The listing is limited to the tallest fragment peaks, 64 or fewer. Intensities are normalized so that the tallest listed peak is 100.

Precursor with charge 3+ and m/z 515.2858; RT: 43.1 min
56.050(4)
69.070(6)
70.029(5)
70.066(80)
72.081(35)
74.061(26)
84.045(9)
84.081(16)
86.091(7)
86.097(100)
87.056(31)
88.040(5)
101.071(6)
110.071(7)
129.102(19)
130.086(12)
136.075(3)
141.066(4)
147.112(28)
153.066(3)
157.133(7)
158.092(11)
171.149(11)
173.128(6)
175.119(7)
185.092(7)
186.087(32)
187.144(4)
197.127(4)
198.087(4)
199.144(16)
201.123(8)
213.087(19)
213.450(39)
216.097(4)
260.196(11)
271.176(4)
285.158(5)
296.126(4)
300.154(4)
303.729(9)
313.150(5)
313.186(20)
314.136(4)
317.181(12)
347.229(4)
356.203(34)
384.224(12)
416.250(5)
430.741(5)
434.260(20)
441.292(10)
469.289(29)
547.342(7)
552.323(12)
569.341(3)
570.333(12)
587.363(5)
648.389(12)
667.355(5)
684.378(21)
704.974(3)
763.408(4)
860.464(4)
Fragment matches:
- 147.112: y1 +K
- 74.061: y1(2+)
- 260.196: y2 +I
- 347.229: y3 +S
- 434.260: y4 +S
- 547.342: y5 +I
- 648.389: y6 +T
- 763.408: y7 +D
- 860.464: y8 +P
- 430.741: y8(2+)
- 356.203: b3 +RQA
- 469.289: b4 +I
- 570.333: b5 +T
- 684.378: b6 +N
- 129.102: y1-H2O
- 130.086: y1-NH3
- 416.250: y4-H2O
- 552.323: b5-H2O
- 667.355: b6-NH3
- 441.292: a4
- 173.128: IS-CO internal
- 185.092: PD-CO internal
- 198.087: TN-H2O internal
- 201.123: IS internal
- 213.087: PD internal
- 216.097: TN internal
- 296.126: PDT-H2O internal
- 313.150: TNP internal
- 313.186: QAI internal
- 314.136: PDT internal
- 70.066: immonium P
- 84.045: immonium Q-NH3
- 84.081: immonium K-NH3
- 86.097: immonium L/I
- 87.056: immonium N
- 88.040: immonium D
- 101.071: immonium Q
Candidate sequences:
1. RQAITNPDTISSIK, 0.99
Mods: none
Formula: C65H114N20O23
Theoretical neutral mass: 1542.8366 Da
Share of listed intensity explained: 70%
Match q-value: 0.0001
Protein's organism: Fructobacillus tropaeoli
Residues whose order the peaks leave open: R1-A3

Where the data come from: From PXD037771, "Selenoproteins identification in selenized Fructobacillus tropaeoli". Origin (species): Fructobacillus tropaeoli. Recorded for this sample: strain: CRL 2034; material: cell-free extract; medium: MRSf; time: 24 h growth; extract: size-exclusion chromatography selenium peak fraction, trypsin digest. Proteins were proteolysed with trypsin. Run on Q Exactive HF, fragmented with HCD.